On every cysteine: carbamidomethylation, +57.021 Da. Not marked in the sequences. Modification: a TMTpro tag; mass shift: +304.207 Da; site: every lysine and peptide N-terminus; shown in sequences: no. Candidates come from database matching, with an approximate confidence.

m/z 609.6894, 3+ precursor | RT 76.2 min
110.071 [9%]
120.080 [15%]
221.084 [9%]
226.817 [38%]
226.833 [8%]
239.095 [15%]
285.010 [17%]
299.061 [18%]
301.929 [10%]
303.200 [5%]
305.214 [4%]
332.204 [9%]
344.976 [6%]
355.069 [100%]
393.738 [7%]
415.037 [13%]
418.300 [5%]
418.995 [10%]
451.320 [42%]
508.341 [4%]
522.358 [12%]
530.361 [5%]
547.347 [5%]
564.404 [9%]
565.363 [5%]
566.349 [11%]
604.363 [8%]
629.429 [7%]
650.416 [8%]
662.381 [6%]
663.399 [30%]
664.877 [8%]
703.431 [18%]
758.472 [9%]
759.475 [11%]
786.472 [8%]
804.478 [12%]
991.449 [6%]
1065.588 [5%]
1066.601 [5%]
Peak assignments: [(451.320, "y1"), (566.349, "y2"), (663.399, "y3"), (332.204, "y3(2+)"), (418.300, "b1"), (547.347, "b2"), (604.363, "b3"), (703.431, "b4"), (804.478, "b5"), (1065.588, "b7"), (786.472, "b5-H2O"), (120.080, "imm. F"), (305.214, "intact tag"), (1066.601, "b7+i")]
Call: LEGVTFNVPDK (very high, 99%)
Modifications: only the fixed ones
Theoretical neutral mass: 1826.0435 Da
Backbone bonds with an ion: 9 of 10
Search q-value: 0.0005
Protein match: Translocation and assembly module TamB C-terminal domain-containing protein (Bd2494, Q6MKB2)
Protein positions: 991-1001
Measured neutral mass: 1826.046 Da

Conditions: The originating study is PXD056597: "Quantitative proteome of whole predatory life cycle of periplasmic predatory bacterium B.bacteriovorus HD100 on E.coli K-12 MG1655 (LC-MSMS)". The sample derives from Bdellovibrio bacteriovorus HD100. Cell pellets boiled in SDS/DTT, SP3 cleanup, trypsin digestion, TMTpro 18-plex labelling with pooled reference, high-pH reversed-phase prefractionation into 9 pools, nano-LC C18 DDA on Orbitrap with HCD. Proteolytic enzyme: trypsin. Acquisition was done on Orbitrap Fusion Lumos.